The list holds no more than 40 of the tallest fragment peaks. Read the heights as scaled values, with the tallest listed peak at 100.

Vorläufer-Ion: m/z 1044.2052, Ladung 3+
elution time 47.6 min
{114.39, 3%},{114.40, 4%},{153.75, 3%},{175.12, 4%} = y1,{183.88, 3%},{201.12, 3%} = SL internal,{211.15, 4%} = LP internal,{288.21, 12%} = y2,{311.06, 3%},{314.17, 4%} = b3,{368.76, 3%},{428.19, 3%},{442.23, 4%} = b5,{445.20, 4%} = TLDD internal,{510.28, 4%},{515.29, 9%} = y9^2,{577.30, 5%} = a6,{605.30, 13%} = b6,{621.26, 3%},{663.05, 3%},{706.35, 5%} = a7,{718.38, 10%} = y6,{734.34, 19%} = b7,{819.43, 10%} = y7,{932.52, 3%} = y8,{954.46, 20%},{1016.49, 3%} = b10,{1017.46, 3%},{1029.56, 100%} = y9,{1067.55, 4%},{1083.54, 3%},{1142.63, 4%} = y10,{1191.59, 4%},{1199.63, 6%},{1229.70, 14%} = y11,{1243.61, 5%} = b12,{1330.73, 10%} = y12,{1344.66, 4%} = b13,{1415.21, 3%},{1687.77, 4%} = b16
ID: LAEAGYEPGQNLTLDDLTSLPLTSVEDLR (99%)
Elemental formula: C136H220N34O50 | Monoisotopic mass: 3129.5718 Da | Precursor error: +7.0 ppm | Intensity explained: 77% | Backbone bonds with an ion: 17 of 28 | Protein match: Phenylacetate-coenzyme A ligase (C3Y92_17860, A0A4P6HP09) | Position in protein: 41-69 | Observed mass: 3129.594 Da | Order not fixed by the main ion series: L1-E3, A4-G5, P8-Q10, N11-L12, L14-D16, S24-D27

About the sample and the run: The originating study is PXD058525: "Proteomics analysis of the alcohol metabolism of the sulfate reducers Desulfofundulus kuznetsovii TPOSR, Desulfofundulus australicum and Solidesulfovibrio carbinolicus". Sample details: material: cells; genotype: wild type; treatment: electron donor: ethanol; dose: 20 mM; medium: sulfate basal medium with cobalt and vitamin B12; time: mid-exponential phase. Protein digestion was performed with trypsin. Measured on Orbitrap Exploris 480 (HCD).